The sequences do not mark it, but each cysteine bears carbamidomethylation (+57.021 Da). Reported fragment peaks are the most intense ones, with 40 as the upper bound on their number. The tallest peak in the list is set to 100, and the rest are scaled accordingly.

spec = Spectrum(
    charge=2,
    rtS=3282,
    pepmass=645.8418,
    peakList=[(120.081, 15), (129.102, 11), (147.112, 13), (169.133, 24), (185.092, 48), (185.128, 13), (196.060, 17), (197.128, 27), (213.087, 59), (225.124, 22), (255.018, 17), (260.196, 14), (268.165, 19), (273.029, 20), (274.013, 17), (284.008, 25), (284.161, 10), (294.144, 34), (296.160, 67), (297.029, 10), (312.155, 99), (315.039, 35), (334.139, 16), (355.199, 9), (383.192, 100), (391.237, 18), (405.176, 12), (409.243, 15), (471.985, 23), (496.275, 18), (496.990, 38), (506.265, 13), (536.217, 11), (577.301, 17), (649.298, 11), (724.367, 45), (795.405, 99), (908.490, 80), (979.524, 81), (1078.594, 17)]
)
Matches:
1. DPVAIAFADMLK	high, 99%
Modified residues: none
Molecular formula: C59H95N13O17S
Calculated mass: 1289.6690 Da
Mass error: +0.1 ppm
Explained intensity: 74%
Backbone bonds with an ion: 10 of 11
Taxon: Homo sapiens
Precursor neutral mass: 1289.669 Da
What each peak is:
147.112,y1
260.196,y2
391.237,y3
506.265,y4
577.301,y5
724.367,y6
795.405,y7
908.490,y8
979.524,y9
1078.594,y10
213.087,b2
312.155,b3
383.192,b4
496.275,b5
129.102,y1-H2O
294.144,b3-H2O
185.092,a2
284.161,a3
355.199,a4
169.133,int. PV-CO
185.128,int. AI
197.128,int. PV
268.165,int. PVA
334.139,int. FAD
405.176,int. AFAD
120.081,Imm-F

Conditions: Sample origin: Homo sapiens. The data were collected using HCD fragmentation.